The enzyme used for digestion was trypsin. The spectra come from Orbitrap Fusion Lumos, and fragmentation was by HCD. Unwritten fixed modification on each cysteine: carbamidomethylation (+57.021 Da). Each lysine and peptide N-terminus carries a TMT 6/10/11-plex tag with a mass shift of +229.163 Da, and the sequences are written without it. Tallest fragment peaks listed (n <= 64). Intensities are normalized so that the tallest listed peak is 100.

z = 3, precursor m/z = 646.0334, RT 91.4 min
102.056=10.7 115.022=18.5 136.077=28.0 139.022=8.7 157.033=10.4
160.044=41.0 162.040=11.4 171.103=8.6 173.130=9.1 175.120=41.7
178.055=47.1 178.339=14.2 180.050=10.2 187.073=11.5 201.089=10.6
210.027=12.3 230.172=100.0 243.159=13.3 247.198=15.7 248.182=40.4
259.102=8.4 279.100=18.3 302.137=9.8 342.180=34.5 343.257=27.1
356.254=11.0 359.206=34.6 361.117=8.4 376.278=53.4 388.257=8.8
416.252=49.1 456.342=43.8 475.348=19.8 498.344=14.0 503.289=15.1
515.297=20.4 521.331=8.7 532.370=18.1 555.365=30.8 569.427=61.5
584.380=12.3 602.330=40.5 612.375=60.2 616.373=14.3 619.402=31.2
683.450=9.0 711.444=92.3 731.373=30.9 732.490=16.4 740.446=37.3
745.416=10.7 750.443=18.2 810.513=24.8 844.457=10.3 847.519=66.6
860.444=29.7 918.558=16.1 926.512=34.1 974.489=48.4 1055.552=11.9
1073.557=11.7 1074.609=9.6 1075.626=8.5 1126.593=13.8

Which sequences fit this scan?
  WPVVVAEGEGQGPLIR (very strong)

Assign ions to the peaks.
175.120 -> y1 +R, 498.344 -> y4 +PLI, 555.365 -> y5 +G, 740.446 -> y7 +GQ, 926.512 -> y9 +GE, 1055.552 -> y10 +E, 1126.593 -> y11 +A, 416.252 -> b1 +W, 612.375 -> b3 +PV, 711.444 -> b4 +V, 810.513 -> b5 +V, 388.257 -> a1, 584.380 -> a3, 683.450 -> a4, 102.056 -> E immonium, 230.172 -> whole tag
Probable co-eluting peptide: LLIYDASSLESGVPSR (3+, m/z 646.02): 359.206 -> y3, 456.342 -> b2, 515.297 -> y5, 569.427 -> b3, 602.330 -> y6, 731.373 -> y7, 732.490 -> b4, 844.457 -> y8, 847.519 -> b5, 918.558 -> b6